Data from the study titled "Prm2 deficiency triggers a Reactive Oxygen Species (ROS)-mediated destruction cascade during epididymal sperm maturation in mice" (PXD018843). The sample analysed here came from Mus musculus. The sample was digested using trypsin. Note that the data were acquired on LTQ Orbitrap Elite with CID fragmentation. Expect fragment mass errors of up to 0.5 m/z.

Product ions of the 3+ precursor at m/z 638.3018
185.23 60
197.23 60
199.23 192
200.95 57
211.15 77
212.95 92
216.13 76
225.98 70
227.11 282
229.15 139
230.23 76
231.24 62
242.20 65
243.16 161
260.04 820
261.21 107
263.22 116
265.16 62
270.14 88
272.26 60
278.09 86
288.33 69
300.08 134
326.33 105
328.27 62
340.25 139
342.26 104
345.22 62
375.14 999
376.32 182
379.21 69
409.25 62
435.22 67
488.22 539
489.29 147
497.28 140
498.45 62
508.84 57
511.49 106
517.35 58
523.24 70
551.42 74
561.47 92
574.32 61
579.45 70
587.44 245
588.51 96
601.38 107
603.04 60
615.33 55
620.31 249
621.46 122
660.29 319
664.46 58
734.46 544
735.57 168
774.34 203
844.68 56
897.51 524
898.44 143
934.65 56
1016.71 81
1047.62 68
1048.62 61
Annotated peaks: 260.04: y(2) +LK, 375.14: y(3) +D, 488.22: y(4) +L, 587.44: y(5) +V, 734.46: y(6) +M[Oxidation], 897.51: y(7) +Y, 497.28: b(5), 660.29: b(6) +Y, 774.34: b(7) +N, 508.84: b(9)(2+) +NQ, 242.20: y(2)-H2O, 243.16: y(2)-NH3, 561.47: y(9)-H2O(2+), 379.21: b(4)-NH3, 376.32: y(3) iso1, 489.29: y(4) iso1, 498.45: b(5) iso1, 588.51: y(5) iso1, 735.57: y(6) iso1, 898.44: y(7) iso1
Candidate: HNSGTYNNQYM[Oxidation]VLDLK 0.99
Mass error: +2.6 ppm; Cleavages seen: 9 of 15; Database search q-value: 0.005; Source protein: Phospholipase B-like 1 (Plbd1, Q8VCI0); Location: 347-362; Precursor neutral mass: 1911.884 Da; Residues the ladder does not order: H1-T5, N8-Q9, L15-K16